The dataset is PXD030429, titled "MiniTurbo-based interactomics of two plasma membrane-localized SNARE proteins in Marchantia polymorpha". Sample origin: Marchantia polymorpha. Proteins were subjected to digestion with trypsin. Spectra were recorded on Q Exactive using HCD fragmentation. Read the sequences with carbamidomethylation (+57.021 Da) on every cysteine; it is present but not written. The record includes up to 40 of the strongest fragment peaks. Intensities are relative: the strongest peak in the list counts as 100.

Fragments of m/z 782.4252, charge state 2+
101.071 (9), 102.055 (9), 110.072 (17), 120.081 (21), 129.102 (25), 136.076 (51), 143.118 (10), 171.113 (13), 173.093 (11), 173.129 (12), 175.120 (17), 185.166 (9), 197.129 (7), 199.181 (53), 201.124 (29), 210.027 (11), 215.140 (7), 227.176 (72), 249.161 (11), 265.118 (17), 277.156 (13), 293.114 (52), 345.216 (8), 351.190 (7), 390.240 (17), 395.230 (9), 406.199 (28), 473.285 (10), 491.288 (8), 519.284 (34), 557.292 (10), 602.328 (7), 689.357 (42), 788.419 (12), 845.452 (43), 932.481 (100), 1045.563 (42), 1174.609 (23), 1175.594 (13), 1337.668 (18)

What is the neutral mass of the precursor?
1562.836 Da; that is (m/z − 1.00728) times 2.

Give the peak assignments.
932.481 -> y9+; 227.176 -> b2+; 199.181 -> a2+; 293.114 -> int YE; 136.076 -> Y immonium; 845.452 -> y8+; 1045.563 -> y10+; 689.357 -> y6+; 519.284 -> b4+; 201.124 -> int IS; 406.199 -> int LYE; 1174.609 -> y11+; 1337.668 -> y12+; 265.118 -> int YE-CO; 390.240 -> b3+; 175.120 -> y1+; 277.156 -> int LY; 173.129 -> int IS-CO; 788.419 -> y7+; 249.161 -> int LY-CO; 473.285 -> y4+; 102.055 -> E immonium; 491.288 -> a4+; 602.328 -> y5+

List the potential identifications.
{"ILYEISGVSENIAR": 0.99}

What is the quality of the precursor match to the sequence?
Error in ppm: +3.5 (calculated m/z 782.4225).

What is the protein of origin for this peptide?
Large ribosomal subunit protein uL16c (rpl16, P06383), residues 102 to 115.

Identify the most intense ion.
You are looking at y9+ at m/z 932.481, which corresponds to the last 9 residues (SGVSENIAR), charge 1+.

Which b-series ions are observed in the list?
b2, b3 and b4.